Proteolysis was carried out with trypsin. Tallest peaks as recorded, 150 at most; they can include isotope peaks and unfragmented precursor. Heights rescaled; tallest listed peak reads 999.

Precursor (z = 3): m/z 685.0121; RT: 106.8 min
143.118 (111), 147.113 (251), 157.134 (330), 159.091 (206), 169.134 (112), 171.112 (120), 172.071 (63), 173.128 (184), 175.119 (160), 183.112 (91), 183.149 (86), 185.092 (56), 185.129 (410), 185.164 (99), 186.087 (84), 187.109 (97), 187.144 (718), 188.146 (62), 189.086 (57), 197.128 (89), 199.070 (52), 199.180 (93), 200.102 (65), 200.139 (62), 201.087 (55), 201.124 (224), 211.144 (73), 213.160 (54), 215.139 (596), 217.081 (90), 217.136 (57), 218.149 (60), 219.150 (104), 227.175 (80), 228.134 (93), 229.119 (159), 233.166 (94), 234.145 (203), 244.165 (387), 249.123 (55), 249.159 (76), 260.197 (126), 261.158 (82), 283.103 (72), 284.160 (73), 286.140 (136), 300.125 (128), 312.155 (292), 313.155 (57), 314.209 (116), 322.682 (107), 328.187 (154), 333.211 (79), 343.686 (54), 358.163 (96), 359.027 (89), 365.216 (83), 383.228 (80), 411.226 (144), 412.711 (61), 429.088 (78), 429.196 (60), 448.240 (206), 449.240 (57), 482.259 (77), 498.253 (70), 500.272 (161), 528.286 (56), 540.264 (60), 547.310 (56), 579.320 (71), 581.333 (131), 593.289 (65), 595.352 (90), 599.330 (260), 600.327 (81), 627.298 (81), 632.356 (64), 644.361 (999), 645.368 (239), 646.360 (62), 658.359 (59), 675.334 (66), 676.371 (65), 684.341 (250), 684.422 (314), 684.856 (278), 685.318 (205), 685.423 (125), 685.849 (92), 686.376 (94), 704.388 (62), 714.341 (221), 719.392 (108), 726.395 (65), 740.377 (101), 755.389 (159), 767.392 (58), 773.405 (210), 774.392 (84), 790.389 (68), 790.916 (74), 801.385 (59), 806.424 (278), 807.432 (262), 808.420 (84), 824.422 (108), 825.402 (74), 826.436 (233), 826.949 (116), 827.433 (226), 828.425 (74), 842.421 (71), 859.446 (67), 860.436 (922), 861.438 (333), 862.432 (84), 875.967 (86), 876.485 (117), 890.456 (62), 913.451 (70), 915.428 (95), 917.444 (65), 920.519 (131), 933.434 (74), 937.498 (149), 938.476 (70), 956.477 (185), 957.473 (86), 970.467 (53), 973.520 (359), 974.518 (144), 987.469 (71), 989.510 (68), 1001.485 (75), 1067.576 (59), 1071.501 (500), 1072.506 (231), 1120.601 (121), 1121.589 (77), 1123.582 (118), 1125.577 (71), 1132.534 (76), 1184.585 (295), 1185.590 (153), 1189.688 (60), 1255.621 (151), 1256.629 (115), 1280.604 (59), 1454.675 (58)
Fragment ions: 147.113 is y1 | 234.145 is y2 | 333.211 is y3 | 448.240 is y4 | 547.310 is y5 | 644.361 is y6 | 322.682 is y6²⁺ | 860.436 is y8 | 973.520 is y9 | 1454.675 is y13 | 215.139 is b2 | 314.209 is b3 | 500.272 is b5 | 773.405 is b8 | 933.434 is b9 | 842.421 is y8-H2O | 197.128 is b2-H2O | 482.259 is b5-H2O | 581.333 is b6-H2O | 755.389 is b8-H2O | 915.428 is b9-H2O | 187.144 is a2 | 286.140 is internal VAD | 312.155 is internal PVD | 411.226 is internal PVDV | 498.253 is internal PVDVS | 188.146 is a2 isotope | 449.240 is y4 isotope | 645.368 is y6 isotope | 861.438 is y8 isotope | 974.518 is y9 isotope
Best hit: TLVADVSSC[Carbamidomethyl]FLSEPVDVSK
Assignment confidence: very high
Alternative assignments: none found
PTMs: carbamidomethylation on C9
Formula: C89H145N21O32S
Precursor error: +2.9 ppm
Matched intensity: 34%
Order not shown by the fragments: T1-L2, A4-D5, S12-E13